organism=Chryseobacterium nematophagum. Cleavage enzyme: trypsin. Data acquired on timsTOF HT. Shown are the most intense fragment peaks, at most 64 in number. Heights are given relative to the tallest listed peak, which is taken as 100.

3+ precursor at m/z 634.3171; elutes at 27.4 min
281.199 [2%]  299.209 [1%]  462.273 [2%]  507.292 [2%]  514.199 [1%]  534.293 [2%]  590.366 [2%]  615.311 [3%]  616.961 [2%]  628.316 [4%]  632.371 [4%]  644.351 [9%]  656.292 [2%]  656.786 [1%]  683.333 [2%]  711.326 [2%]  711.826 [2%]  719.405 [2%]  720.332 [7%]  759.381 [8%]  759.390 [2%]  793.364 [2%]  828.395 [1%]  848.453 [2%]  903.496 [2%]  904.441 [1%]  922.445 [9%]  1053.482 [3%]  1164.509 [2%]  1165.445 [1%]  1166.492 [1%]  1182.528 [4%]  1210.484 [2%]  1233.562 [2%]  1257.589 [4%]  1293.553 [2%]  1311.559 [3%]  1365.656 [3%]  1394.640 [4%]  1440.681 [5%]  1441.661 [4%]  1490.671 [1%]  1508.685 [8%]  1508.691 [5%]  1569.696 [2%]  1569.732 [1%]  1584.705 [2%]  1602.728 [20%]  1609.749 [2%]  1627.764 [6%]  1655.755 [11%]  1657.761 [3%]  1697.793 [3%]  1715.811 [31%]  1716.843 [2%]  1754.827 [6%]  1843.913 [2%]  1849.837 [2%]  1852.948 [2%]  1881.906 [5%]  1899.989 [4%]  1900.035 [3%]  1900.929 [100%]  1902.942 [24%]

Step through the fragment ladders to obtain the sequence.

The precursor, m/z 634.3171 with charge state 3+, has neutral mass 1899.929 Da.

y series, C-terminal end first, starting from the mass of water plus a proton (19.018):
y(n) 507.292: +488.274 = a gap, not read here
y(n) 644.351: +137.059 = H
y(n) 759.381: +115.030 = D
y(n) 922.445: +163.064 = Y
y(n) 1053.482: +131.037 = M
y(n) 1182.528: +129.046 = E
y(n) 1311.559: +129.031 = tentatively E
y(n) 1602.728: +291.169 = a mass that would fit K + Y
y(n) 1715.811: +113.083 = L/I
y(n) 1843.913: +128.102 = K
MH+ exceeds the last y ion by 57.02, corresponding to G

b ions, from the N-terminus, starting at a proton (1.007):
b(n) 299.209: +298.202 = a gap, not read here
b(n) 462.273: +163.064 = Y
b(n) 590.366: +128.093 = K
b(n) 719.405: +129.039 = tentatively E
b(n) 848.453: +129.048 = E
b(n) 1257.589: +409.136 = a gap, not read here
b(n) 1394.640: +137.051 = H
b(n) 1508.685: +114.045 = N
b(n) 1655.755: +147.070 = F
b(n) 1754.827: +99.072 = V
(MH+ - H2O) less the final b ion: 128.10 = K

From these steps alone: GKLYK<129.039>EMYDHNFVK. Read L as L or I.

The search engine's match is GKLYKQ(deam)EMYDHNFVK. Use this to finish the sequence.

129.039 Da is Q(deam), whose residues add up to 129.043.
Whole peptide: calculated 1899.919 Da, measured 1899.929.

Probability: 0.99
Interpreted peaks:
b3-H2O: 281.199
b3: 299.209
b4: 462.273
y4: 507.292
internal LYKQ(deam): 534.293
b5: 590.366
y14³⁺: 615.311
parent-H2O³⁺: 628.316
y5: 644.351
y10²⁺: 656.292
y11-H2O²⁺: 711.326
y11-NH3²⁺: 711.826
b6: 719.405
y11²⁺: 720.332
y6: 759.381
y12-NH3²⁺: 793.364
b7: 848.453
y7-H2O: 904.441
y7: 922.445
y8: 1053.482
y9-H2O: 1164.509
y9: 1182.528
b10: 1257.589
y10-H2O: 1293.553
y10: 1311.559
b11: 1394.640
b12-H2O: 1490.671
b12: 1508.685
y12-H2O: 1584.705
y12: 1602.728
a13: 1627.764
b13: 1655.755
y13-H2O: 1697.793
y13: 1715.811
b14: 1754.827
y14: 1843.913
parent: 1900.929